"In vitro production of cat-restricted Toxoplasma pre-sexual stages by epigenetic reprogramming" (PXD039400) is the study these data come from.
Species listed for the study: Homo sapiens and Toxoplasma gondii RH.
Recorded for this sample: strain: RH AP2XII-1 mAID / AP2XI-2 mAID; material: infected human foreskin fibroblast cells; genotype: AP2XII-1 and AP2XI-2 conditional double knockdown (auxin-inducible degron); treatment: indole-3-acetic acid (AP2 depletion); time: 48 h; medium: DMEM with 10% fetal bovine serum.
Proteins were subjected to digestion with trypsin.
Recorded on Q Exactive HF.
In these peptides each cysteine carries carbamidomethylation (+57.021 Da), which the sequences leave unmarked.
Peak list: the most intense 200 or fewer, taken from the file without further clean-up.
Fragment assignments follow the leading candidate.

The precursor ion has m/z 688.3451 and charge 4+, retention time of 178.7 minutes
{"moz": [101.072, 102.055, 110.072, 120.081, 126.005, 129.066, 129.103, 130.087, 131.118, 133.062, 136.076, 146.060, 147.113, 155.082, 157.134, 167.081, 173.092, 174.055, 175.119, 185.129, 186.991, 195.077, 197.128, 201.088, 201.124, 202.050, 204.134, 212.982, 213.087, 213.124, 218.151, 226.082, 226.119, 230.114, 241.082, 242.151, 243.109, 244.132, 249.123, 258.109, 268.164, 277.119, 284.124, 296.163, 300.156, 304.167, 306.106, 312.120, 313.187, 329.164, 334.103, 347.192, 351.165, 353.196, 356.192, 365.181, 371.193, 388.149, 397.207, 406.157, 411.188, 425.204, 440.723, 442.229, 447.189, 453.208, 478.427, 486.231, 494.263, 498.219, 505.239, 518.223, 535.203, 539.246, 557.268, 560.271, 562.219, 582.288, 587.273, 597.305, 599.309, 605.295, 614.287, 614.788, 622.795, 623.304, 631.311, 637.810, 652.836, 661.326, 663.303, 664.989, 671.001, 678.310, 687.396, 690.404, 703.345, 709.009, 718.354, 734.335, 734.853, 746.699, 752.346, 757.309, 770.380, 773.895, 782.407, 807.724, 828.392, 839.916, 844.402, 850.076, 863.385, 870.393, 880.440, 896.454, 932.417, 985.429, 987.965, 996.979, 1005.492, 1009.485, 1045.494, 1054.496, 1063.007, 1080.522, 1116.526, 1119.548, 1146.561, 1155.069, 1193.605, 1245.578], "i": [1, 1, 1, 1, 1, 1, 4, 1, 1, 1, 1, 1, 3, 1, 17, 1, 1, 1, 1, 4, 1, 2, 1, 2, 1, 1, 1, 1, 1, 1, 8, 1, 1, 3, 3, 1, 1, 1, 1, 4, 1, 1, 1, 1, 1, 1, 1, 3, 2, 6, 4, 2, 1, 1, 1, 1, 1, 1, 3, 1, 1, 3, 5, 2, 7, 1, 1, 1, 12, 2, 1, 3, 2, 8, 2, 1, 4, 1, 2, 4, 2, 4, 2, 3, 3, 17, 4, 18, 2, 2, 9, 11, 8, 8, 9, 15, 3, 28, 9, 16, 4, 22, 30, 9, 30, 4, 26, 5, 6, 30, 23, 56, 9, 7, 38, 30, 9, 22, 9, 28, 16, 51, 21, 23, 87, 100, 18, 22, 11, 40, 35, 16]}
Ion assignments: 147.113 y1 +K | 218.151 y2 +A | 347.192 y3 +E | 494.263 y4 +F | 623.304 y5 +E | 752.346 y6 +E | 880.440 y7 +K | 440.723 y7^2 | 1009.485 y8 +E | 505.239 y8^2 | 1080.522 y9 +A | 1193.605 y10 +L | 597.305 y10^2 | 661.326 y11^2 +Q | 718.354 y12^2 +N | 782.407 y13^2 +K | 839.916 y14^2 +D | 896.454 y15^2 +L | 1005.492 y16^2 +W(+31.99) | 1063.007 y17^2 +D | 709.009 y17^3 | 1119.548 y18^2 +L | 746.699 y18^3 | 1155.069 y19^2 +A | 770.380 y19^3 | 185.129 b2 +AI | 313.187 b3 +Q | 442.229 b4 +E | 129.103 y1-H2O | 130.087 y1-NH3 | 201.124 y2-NH3 | 605.295 y5-H2O | 734.335 y6-H2O | 773.895 y13-NH3^2 | 996.979 y16-NH3^2 | 1054.496 y17-NH3^2 | 1146.561 y19-NH3^2 | 296.163 b3-NH3 | 425.204 b4-NH3 | 157.134 a2 | 173.092 internal EA-CO | 201.088 internal EA | 230.114 internal QE-CO | 242.151 internal IQ | 243.109 internal NQ | 249.123 internal EF-CO | 258.109 internal QE | 277.119 internal EF | 300.156 internal ALD | 306.106 internal DW(+31.99)-CO | 334.103 internal DW(+31.99) | 356.192 internal NQL | 371.193 internal IQE | 388.149 internal EEF-H2O | 406.157 internal EEF | 447.189 internal LDW(+31.99) | 486.231 internal DKNQ | 518.223 internal ALDW(+31.99) | 535.203 internal EEFE | 560.271 internal LDW(+31.99)L | 101.072 imm. Q | 102.055 imm. E | 120.081 imm. F
Possible peptides: {"AIQEALDW(+31.99)LDKNQLAEKEEFEAK": "90%"}
PTMs: dioxidation on W8
Monoisotopic mass: 2749.3447 Da
Precursor error: +2.4 ppm
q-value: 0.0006
Protein: Heat shock protein 70, putative (BN1205_021100, A0A0F7V4M1)
Protein's organism: Toxoplasma gondii
Observed mass: 2749.351 Da